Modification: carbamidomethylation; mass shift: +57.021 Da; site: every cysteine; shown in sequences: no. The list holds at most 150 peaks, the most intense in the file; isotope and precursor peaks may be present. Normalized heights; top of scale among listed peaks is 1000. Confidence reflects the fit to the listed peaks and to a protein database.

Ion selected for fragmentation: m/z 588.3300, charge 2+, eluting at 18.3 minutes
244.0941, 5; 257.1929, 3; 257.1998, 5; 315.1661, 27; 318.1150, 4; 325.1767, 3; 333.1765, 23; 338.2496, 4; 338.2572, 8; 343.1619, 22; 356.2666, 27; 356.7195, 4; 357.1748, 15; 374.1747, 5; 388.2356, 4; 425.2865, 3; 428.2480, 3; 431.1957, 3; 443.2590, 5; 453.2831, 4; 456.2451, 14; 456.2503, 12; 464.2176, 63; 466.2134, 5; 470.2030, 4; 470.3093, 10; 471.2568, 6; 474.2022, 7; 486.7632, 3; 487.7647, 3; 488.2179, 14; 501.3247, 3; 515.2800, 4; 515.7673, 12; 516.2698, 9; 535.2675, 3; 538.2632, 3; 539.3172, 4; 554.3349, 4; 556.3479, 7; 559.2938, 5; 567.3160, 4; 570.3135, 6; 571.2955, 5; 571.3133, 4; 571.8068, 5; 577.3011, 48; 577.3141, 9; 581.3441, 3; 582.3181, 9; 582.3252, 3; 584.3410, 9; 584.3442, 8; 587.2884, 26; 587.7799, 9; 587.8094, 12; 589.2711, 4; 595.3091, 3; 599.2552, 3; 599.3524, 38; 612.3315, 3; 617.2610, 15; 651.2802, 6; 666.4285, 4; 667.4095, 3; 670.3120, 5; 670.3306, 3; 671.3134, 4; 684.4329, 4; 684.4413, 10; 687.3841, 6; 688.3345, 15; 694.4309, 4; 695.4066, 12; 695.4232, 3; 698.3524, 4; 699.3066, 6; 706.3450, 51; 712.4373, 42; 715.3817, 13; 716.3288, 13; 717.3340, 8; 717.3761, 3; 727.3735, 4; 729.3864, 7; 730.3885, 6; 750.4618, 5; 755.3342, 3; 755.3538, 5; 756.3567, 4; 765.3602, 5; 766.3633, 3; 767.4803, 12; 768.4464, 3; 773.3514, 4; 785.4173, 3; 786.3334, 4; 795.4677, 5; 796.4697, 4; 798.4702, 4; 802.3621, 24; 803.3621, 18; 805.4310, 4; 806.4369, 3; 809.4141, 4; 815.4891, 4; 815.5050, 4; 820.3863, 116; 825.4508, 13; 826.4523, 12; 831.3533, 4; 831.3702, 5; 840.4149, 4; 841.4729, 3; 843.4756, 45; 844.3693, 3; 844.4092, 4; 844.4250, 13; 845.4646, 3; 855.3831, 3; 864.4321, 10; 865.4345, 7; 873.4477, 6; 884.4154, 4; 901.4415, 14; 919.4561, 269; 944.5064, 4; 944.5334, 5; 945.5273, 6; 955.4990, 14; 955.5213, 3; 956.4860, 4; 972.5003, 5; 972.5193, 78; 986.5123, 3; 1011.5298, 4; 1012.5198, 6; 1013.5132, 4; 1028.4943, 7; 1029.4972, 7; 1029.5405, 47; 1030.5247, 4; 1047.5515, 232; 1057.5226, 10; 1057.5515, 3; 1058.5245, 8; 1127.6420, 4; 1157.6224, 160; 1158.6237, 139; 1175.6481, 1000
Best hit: KKVNELMEGK
How sure: firm
Competing matches: -
Modifications: none
Theoretical neutral mass: 1174.6380 Da
Fragment matches: 244.0941 internal NE, 257.1998 b2, 315.1661 y3-H2O, 318.1150 internal MEG, 333.1765 y3, 338.2572 b3-H2O, 343.1619 internal VNE, 356.2666 b3, 356.7195 b6(2+), 357.1748 internal NEL, 374.1747 internal ELM, 431.1957 internal LMEG, 453.2831 b4-NH3, 456.2451 internal VNEL, 464.2176 y4, 470.3093 b4, 471.2568 internal KVNE, 486.7632 b8(2+), 488.2179 internal NELM, 515.7673 y9-NH3(2+), 516.2698 y9-NH3(2+) isotope, 559.2938 y5-H2O, 577.3011 y5, 581.3441 b5-H2O, 582.3252 b5-NH3, 599.3524 b5, 684.4413 a6, 688.3345 y6-H2O, 694.4309 b6-H2O, 695.4066 b6-NH3, 706.3450 y6, 712.4373 b6, 820.3863 y7, 843.4756 b7, 901.4415 y8-H2O, 919.4561 y8, 955.4990 b8-NH3, 972.5193 b8, 1011.5298 b9-H2O, 1012.5198 b9-NH3, 1029.5405 b9, 1030.5247 y9-NH3, 1047.5515 y9, 1175.6481 p

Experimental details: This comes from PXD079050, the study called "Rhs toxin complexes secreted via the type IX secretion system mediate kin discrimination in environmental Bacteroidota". Species: Chryseobacterium nematophagum. Conditions of this sample: material: culture supernatant (secreted proteins); time: overnight culture; extract: TCA precipitation. The sample was digested using trypsin. Acquisition was done on timsTOF HT.